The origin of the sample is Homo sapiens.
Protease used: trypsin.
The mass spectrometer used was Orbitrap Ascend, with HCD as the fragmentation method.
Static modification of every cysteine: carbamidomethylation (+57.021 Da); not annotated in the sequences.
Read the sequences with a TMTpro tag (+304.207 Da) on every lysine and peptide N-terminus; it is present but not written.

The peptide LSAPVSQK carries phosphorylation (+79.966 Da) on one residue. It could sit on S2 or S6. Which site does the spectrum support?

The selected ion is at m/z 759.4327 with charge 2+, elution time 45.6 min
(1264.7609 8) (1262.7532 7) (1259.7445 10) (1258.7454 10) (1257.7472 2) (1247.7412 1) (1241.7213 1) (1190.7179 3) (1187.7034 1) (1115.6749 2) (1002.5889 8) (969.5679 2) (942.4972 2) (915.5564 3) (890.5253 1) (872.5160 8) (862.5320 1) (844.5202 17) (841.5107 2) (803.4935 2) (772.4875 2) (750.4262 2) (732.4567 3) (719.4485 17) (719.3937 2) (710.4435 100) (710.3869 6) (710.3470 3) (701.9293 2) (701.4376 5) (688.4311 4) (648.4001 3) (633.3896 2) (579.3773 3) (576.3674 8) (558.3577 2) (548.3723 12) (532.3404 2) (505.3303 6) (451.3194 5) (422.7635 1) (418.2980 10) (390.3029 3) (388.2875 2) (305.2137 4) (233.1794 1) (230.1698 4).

Ion evidence (b2+ at 505.3303, b3+ at 576.3674 and b5+ at 772.4875) fits S6, not S2. Modified at S6: LSAPVS[+79.9663]QK.

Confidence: near certain, 99%
Ion assignments: 710.4435 precursor-H3PO4++, 844.5202 y5-H3PO4+, 548.3723 a3+, 418.2980 b1+, 576.3674 b3+, 1002.5889 y7-H3PO4+, 505.3303 b2+, 451.3194 y1+, 305.2137 cleaved tag, 390.3029 a1+, 648.4001 y3-H3PO4+, 915.5564 y6-H3PO4+, 579.3773 y2+, 772.4875 b5+, 841.5107 b6-H3PO4+, 558.3577 b3-H2O+, 750.4262 precursor-H2O++, 969.5679 b7-H3PO4+, 942.4972 y5+, 422.7635 y5-H3PO4++